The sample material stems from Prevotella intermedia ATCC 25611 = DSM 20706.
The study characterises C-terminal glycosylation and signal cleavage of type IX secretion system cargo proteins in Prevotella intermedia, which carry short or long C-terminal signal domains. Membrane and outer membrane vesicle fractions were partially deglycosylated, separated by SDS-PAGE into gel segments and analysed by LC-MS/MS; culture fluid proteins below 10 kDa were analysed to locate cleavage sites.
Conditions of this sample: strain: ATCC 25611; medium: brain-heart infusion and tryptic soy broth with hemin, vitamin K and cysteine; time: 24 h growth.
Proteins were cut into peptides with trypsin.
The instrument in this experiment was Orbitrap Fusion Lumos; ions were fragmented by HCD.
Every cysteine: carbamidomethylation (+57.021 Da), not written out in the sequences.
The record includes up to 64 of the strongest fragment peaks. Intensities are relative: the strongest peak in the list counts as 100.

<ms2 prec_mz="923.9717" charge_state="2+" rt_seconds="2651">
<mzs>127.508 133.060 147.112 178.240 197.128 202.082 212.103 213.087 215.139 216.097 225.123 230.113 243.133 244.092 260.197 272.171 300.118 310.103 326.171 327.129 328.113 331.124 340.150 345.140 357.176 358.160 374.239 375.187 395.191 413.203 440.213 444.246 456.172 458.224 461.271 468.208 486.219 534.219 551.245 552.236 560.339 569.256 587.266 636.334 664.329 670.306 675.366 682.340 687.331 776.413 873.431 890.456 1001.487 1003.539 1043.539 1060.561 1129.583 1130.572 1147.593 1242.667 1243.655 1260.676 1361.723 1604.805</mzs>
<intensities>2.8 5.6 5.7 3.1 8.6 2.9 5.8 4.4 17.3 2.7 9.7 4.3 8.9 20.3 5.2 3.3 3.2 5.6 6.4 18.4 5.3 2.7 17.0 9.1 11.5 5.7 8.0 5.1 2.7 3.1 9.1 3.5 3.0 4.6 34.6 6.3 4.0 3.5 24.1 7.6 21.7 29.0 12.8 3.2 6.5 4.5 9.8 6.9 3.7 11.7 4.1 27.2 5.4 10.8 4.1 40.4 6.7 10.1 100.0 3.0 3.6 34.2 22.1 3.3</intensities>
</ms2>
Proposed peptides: {"ELDQTISGLNTDVSNLK": 0.99}
Formula: C77H131N21O31; Precursor error: -1.7 ppm; Bonds covered: 15 of 16; Observed mass: 1845.929 Da; Order not fixed by the main ion series: E1-L2
Peak annotations:
y_1: 147.112
y_2: 260.197
y_3: 374.239
y_4: 461.271
y_5: 560.339
y_6: 675.366
y_7: 776.413
y_8: 890.456
y_9: 1003.539
y_10: 1060.561
y_11: 1147.593
y_12: 1260.676
y_13: 1361.723
y_15: 1604.805
b_2: 243.133
b_3: 358.160
b_4: 486.219
b_5: 587.266
y_4-17: 444.246
y_8-17: 873.431
y_10-17: 1043.539
y_11-18: 1129.583
y_11-17: 1130.572
y_12-18: 1242.667
y_12-17: 1243.655
b_2-18: 225.123
b_3-18: 340.150
b_4-18: 468.208
b_5-18: 569.256
b_6-18: 682.340
a_2: 215.139
a_4: 458.224
internal SN: 202.082
internal QT-18: 212.103
internal NT: 216.097
internal QT: 230.113
internal DQ: 244.092
internal DQT-18: 327.129
internal NTD: 331.124
internal DQT: 345.140
internal LDQ: 357.176